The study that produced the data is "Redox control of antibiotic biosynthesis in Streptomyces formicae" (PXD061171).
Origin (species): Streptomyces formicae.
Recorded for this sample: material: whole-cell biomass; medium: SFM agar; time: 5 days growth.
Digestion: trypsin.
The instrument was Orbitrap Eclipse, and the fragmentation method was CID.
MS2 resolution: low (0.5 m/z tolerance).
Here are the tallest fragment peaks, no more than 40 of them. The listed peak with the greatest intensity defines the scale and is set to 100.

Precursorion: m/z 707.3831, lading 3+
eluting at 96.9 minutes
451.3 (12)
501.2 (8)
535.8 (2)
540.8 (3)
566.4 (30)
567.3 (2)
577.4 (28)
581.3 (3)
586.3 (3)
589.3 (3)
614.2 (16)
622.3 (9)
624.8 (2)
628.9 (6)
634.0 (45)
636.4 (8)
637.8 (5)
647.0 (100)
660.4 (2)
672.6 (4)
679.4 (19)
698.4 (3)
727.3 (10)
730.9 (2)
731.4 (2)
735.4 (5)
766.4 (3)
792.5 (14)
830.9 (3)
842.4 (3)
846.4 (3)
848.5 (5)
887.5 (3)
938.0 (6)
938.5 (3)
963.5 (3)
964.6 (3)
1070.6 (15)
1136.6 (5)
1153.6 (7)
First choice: (tmtpro)-TDTPLDLTLDAAELTAR, probability 0.90
Modified residues: a TMTpro tag on the N-terminus; Molecular formula: C85[13C]7H155N21[15N]2O33; Bonds covered: 8 of 16; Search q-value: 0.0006; From protein: Succinyl-diaminopimelate desuccinylase (KY5_5245, A0A291QFM9); Protein's organism: Streptomyces formicae; Measured neutral mass: 2119.127 Da; Residues whose order the peaks leave open: T1-T3, P4-L9, A16-R17
Peak annotations: y_5 589.3; b_3 622.3; y_6 660.4; b_11++ 730.9; y_7 731.4; b_12++ 766.4; b_13++ 830.9; y_8 846.4; b_14++ 887.5; b_15++ 938.0